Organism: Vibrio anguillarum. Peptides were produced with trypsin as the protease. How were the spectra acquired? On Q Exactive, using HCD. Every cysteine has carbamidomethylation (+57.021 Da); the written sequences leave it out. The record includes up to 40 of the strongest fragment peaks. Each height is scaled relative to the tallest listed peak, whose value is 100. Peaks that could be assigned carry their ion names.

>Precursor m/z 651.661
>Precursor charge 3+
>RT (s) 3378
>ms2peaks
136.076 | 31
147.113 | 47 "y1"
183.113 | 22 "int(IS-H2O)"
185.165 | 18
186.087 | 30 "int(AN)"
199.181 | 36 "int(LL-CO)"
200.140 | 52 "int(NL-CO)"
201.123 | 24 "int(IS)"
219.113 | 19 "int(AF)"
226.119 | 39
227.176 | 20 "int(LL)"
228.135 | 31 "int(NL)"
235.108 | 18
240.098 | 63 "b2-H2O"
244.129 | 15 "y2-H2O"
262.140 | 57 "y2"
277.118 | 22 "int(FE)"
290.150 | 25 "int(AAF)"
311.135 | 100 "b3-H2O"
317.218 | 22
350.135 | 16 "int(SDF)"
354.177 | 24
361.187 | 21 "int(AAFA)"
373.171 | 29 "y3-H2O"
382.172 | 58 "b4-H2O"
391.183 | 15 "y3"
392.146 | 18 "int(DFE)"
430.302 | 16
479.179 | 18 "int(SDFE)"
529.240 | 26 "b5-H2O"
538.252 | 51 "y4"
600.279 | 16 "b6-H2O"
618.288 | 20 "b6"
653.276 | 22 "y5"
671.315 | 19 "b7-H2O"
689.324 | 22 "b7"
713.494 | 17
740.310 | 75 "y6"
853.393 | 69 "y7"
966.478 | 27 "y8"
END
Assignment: EQAAFAAANLLISDFEDK
Confidence: firm
PTMs: none | Share of listed intensity explained: 85% | Bond coverage: 10 of 17 | Observed mass: 1951.961 Da | Order not fixed by the main ion series: E1-A6, A8-L10